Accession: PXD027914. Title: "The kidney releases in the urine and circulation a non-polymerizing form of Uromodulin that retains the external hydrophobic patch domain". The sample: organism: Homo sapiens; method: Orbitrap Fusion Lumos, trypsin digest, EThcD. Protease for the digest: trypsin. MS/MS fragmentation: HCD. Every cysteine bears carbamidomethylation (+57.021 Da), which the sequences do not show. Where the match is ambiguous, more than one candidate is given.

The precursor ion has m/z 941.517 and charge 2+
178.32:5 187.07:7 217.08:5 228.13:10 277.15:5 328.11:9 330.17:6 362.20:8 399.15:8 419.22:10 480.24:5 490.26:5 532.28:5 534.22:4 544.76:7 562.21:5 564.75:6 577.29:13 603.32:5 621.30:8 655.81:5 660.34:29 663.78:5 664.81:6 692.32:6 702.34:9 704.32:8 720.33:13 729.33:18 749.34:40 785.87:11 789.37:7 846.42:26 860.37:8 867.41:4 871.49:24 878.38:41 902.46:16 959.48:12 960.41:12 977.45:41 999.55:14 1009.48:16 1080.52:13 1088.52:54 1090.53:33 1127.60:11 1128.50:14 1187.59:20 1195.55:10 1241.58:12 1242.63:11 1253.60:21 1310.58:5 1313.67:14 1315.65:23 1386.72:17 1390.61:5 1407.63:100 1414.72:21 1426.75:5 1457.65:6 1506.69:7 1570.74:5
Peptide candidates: {"VLAATLADGAGAPGEIIGASK": "90%"}
Mods: none
Elemental formula: C82H140N22O28
Calculated mass: 1881.0207 Da
Intensity explained: 9%
Bond coverage: 7 of 20
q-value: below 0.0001
Fragment ions: y4 at 362.20, y9 at 871.49, y11 at 999.55, y13 at 1127.60, y14 at 1242.63, y15 at 1313.67, y16 at 1426.75
Further peaks fit a co-eluting peptide: SRIETDSLGEVEVPDDAYWGAQTQR, charge 3, m/z 941.45; its peaks: y4 at 532.28, y5 at 603.32, y6 at 660.34, b6 at 702.34, b7 at 789.37, y7 at 846.42, b8 at 902.46, b9 at 959.48, y8 at 1009.48, y9 at 1080.52, b10 at 1088.52, b11 at 1187.59, y10 at 1195.55, y11 at 1310.58, y12 at 1407.63, y13 at 1506.69